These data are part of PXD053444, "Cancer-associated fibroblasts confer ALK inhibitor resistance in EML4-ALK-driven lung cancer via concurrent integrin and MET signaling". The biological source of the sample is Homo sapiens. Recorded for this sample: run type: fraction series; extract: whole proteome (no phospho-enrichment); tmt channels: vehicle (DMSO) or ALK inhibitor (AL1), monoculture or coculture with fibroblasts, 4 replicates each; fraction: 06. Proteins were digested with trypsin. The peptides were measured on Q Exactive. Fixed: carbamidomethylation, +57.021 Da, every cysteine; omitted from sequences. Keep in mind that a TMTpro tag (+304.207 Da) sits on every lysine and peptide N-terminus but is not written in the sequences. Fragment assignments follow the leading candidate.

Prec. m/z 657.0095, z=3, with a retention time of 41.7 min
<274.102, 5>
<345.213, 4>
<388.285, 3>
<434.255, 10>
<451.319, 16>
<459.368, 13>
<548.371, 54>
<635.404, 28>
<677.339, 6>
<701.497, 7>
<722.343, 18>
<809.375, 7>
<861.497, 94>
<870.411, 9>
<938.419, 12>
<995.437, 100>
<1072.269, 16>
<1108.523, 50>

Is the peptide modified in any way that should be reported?
The answer is no.

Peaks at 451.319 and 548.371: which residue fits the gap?
The gap equals 97.052 and corresponds to proline (P), which has a residue mass of 97.053.

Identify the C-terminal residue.
Lysine, i.e. K.

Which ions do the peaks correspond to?
995.44 = b6 | 861.50 = y5 | 548.37 = y2 | 1108.52 = b7 | 635.40 = y3 | 722.34 = b3 | 451.32 = y1 | 938.42 = b5 | 434.26 = b1 | 809.38 = b4 | 274.10 = int SEG

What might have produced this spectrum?
ECQSEGIPESPK
Reliability: confident

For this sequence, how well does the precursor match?
We calculate m/z 657.0113, so the error is -2.7 ppm.

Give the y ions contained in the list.
y1, y2, y3 and y5.